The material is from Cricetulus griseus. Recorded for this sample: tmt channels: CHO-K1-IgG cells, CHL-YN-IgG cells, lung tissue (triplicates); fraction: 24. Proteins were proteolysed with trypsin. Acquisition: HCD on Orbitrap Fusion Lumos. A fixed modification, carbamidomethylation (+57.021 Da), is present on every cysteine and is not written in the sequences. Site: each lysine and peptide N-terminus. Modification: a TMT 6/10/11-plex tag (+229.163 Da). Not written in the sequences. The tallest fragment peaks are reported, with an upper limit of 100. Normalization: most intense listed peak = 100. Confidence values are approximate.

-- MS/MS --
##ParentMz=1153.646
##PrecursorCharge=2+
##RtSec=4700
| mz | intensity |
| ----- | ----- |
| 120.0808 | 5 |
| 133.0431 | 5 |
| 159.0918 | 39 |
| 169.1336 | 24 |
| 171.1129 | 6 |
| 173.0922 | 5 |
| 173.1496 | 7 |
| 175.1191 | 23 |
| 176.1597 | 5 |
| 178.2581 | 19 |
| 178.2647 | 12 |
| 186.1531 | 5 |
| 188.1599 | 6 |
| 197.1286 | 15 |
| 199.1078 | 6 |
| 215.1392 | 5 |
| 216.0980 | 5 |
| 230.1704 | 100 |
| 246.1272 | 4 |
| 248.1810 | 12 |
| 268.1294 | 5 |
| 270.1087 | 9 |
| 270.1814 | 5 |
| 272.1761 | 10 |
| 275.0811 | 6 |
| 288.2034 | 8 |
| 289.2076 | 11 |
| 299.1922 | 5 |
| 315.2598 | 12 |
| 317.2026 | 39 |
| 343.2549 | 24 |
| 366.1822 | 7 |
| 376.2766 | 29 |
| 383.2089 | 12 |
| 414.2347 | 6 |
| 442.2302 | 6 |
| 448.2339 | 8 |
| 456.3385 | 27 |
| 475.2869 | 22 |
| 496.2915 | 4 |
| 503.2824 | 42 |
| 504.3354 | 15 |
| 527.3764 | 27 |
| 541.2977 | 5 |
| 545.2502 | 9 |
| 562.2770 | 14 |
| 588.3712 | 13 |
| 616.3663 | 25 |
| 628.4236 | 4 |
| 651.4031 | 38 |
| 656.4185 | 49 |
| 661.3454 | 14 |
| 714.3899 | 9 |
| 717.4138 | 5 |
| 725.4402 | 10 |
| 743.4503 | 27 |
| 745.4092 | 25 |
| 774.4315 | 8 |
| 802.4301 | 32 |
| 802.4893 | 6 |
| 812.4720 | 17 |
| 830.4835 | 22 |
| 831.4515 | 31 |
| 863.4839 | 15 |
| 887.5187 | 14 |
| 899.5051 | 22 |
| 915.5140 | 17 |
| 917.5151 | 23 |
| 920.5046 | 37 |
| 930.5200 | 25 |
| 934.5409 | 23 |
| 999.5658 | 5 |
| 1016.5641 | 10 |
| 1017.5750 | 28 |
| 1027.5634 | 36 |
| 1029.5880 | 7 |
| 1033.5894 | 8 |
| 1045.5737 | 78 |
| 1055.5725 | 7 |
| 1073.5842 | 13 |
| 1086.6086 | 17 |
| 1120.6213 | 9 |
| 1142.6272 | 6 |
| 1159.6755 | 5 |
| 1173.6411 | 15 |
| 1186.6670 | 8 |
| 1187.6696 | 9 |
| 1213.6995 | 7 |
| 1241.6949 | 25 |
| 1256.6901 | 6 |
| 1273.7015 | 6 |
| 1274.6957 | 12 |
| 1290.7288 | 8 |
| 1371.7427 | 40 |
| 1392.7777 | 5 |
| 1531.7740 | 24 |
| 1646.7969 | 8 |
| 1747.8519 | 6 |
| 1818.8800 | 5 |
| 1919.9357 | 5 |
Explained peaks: y1 +K 376.2766, y2 +Q 504.3354, y3 +F 651.4031, y5 +PD 863.4839, y6 +G 920.5046, y7 +I 1033.5894, y8 +S 1120.6213, y10 +GL 1290.7288, b1 +S 317.2026, b2 +W 503.2824, b3 +I 616.3663, b4 +E 745.4092, b5 +G 802.4301, b6 +L 915.5140, b7 +T 1016.5641, b8 +G 1073.5842, b9 +L 1186.6670, b10 +S 1273.7015, b8-18 1055.5725, a1 289.2076, a2 475.2869, a3 588.3712, a4 717.4138, a6 887.5187, internal GPD 270.1087, F immonium 120.0808, W immonium 159.0918, tag ion 230.1704, b9 iso1 1187.6696
Match: SWIEGLTGLSIGPDFQK 99%
Modifications: only the fixed ones | Monoisotopic mass: 2305.2724 Da | Explained intensity: 38% | Bonds covered: 15 of 16 | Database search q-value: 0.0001 | Neutral mass: 2305.277 Da | Order not shown by the fragments: P13-D14
Apparently also in the isolation window: ILAESSSQPVWLTATDCPTSGVVGLVNCLR (3+), giving y1 175.1191, y2 288.2034, y3 448.2339, b2 456.3385, b3 527.3764, y4 562.2770, b4 656.4185, y5 661.3454, b5 743.4503, y6 774.4315, b6 830.4835, y7 831.4515, b7 917.5151, y8 930.5200, y9 1029.5880, b8 1045.5737, y10 1086.6086, b9 1142.6272, y11 1173.6411, b10 1241.6949, y12 1274.6957, y13 1371.7427, y14 1531.7740, y15 1646.7969, y16 1747.8519, y17 1818.8800, y18 1919.9357